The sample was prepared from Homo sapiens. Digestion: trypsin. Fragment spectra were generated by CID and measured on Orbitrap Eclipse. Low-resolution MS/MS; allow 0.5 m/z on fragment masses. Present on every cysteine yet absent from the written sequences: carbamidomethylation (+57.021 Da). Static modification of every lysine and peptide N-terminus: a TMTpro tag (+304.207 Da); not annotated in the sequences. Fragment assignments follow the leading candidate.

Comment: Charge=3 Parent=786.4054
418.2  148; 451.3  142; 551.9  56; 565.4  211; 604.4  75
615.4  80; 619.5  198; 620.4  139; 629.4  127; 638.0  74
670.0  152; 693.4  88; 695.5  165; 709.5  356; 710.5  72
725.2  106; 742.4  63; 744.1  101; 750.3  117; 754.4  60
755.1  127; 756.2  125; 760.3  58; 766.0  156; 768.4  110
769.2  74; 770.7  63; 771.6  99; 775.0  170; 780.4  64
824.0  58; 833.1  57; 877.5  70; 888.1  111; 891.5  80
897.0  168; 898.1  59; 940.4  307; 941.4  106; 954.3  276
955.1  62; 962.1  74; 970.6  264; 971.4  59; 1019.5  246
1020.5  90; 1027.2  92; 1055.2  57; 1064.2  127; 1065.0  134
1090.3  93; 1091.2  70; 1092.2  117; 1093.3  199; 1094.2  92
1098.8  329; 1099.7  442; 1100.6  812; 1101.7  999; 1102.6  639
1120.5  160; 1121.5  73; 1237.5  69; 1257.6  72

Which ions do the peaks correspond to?
451.3 y1+ +K | 565.4 y2+ +N | 693.4 y3+ +Q | 940.4 y5+ +CS | 1100.6 y6+ +C | 1237.5 y7+ +H | 619.5 y7++ | 670.0 y8++ +T | 877.5 y12++ | 970.6 y13++ +W | 418.2 b1+ +L | 604.4 b2+ +W | 891.5 b5+ +SSL | 1019.5 b6+ +Q | 1120.5 b7+ +T | 1257.6 b8+ +H | 629.4 b8++ | 709.5 b9++ +C | 833.1 b11++ +CS | 897.0 b12++ +Q | 954.3 b13++ +N | 760.3 b4-H2O+ | 551.9 b7-H2O++ | 824.0 b11-H2O++ | 888.1 b12-H2O++ | 941.4 y5+ M+1 | 1020.5 b6+ M+1 | 1121.5 b7+ M+1

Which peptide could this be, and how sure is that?
LWSSLQTHCCSQNK (confidence 99%)

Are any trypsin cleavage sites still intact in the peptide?
Zero.